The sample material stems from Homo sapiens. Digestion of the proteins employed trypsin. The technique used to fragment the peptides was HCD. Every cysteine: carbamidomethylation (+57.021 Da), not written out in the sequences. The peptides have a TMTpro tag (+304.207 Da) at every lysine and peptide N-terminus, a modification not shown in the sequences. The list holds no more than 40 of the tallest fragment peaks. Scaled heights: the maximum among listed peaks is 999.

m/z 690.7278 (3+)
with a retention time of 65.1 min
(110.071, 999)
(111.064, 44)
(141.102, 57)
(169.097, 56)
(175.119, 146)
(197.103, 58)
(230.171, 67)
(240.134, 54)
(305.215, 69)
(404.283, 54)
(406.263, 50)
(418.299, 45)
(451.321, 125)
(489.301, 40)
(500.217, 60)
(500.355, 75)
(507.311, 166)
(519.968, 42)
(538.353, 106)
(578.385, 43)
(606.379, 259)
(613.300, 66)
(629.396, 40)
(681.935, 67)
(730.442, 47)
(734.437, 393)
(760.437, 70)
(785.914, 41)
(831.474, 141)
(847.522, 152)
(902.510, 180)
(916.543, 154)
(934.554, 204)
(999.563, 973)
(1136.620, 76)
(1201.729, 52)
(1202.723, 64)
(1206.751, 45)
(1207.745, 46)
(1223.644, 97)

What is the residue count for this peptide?
A total of 16 residues.

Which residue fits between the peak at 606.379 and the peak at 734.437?
A difference of 128.058 is observed; it matches glutamine (Q), residue mass 128.059.

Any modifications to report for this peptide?
Nope.

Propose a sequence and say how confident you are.
TTVQLSHPAAMELVLR
Confidence: high, 99%

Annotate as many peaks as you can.
y1: 175.119
y4: 500.355
y5: 629.396
y6: 760.437
y7: 831.474
y8: 902.510
y9: 999.563
y10: 1136.620
y11: 1223.644
b1: 406.263
b2: 507.311
b3: 606.379
b4: 734.437
b5: 847.522
b6: 934.554
b12²⁺: 785.914
b2-H2O: 489.301
b6-H2O: 916.543
a3: 578.385
internal PA-CO: 141.102
internal PA: 169.097
internal PAA: 240.134
internal PAAME: 500.217
internal PAAMEL: 613.300
imm(H): 110.071
tag ion: 305.215